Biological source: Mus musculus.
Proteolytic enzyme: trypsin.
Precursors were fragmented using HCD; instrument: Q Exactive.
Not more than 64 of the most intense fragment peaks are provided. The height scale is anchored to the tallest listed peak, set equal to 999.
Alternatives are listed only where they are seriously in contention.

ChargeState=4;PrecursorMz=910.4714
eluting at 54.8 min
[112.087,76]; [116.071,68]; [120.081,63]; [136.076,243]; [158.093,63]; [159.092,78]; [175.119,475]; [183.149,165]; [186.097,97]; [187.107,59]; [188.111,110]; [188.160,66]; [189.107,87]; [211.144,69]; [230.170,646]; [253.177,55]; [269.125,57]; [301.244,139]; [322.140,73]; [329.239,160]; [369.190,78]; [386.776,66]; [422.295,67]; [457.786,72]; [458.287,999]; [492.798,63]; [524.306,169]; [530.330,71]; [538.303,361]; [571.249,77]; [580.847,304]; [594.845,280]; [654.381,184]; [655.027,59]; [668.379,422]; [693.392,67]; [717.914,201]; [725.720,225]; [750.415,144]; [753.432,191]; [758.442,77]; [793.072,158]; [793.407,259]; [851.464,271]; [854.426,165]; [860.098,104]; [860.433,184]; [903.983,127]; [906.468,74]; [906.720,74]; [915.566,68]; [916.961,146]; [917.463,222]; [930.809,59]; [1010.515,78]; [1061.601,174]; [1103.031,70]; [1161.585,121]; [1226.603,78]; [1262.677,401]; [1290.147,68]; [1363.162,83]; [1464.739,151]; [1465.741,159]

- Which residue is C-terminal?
  Residue: arginine (R).

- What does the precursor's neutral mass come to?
  Result 3637.856 Da; calc: (m/z − 1.00728) × 4.

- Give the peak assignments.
  175.119 y1 +R, 530.330 y4 +LIE, 693.392 y5 +Y, 750.415 y6 +G, 851.464 y7 +T, 1061.601 y9 +PI, 1262.677 y12 +GGS, 1464.739 y14 +SD, 916.961 y17++ +RPD, 1103.031 y20++ +AWD, 329.239 b1 +[+229.1629]-V, 915.566 b4 +NK[+229.1629]D, 458.287 b4++, 538.303 b5++ +C[+57.0215], 594.845 b6++ +I, 668.379 b7++ +F, 717.914 b8++ +V, 753.432 b9++ +A, 903.983 b11++ +WD, 655.027 b12+++ +R, 725.720 b14+++ +PD, 793.072 b16+++ +SD, 860.098 b19+++ +GGS, 158.093 y1-NH3, 301.244 a1, 183.149 int. PI-CO, 211.144 int. PI, 322.140 int. TGY, 369.190 int. DRP, 112.087 immonium R-NH3, 120.081 immonium F, 136.076 immonium Y, 159.092 immonium W, 230.170 cleaved tag, 793.407 b16+++ isotope, 860.433 b19+++ isotope, 917.463 y17++ isotope, 1465.741 y14 isotope

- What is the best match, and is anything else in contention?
  [+229.1629]-VNK[+229.1629]DC[+57.0215]IFVAWDRPDSDGGSPITGYLIER
Confidence in the match: 0.99

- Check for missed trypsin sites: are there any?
  Yes, 1: after K3.

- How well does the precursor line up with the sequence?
  The calculated m/z comes out at 910.4724, for an error of -1.1 ppm.